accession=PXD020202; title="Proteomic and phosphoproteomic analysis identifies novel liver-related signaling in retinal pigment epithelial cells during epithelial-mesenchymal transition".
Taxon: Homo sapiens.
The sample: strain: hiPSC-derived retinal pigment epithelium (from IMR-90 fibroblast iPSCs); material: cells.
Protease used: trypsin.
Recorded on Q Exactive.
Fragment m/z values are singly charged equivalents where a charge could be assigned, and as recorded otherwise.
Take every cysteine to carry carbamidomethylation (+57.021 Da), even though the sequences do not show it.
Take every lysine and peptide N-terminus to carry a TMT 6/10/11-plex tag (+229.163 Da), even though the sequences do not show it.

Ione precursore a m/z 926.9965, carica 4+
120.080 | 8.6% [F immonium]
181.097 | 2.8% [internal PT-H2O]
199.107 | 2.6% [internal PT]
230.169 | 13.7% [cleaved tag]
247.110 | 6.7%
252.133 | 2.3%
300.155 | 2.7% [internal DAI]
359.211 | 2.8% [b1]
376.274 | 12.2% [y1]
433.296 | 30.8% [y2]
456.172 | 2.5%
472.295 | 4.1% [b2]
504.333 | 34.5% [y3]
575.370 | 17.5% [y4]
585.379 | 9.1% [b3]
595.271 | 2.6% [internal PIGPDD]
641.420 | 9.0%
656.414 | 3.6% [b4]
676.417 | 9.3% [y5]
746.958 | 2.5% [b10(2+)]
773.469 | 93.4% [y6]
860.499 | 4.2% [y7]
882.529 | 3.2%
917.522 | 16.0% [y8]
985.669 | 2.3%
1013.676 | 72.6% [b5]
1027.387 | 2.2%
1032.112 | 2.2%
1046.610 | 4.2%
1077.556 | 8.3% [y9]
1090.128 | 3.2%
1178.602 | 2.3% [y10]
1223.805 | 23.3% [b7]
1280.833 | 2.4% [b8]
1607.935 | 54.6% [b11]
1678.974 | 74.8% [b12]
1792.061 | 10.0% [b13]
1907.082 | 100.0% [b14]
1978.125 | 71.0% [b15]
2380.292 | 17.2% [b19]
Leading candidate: ELLAKPIGPDDAIDALSSDFTCGSPTAAGK
ID confidence: 99%
Modifications: only the fixed ones; Formula: C154[13C]12H269N36[15N]3O53S; Monoisotopic mass: 3703.9587 Da; Precursor error: -0.5 ppm; Explained intensity: 95%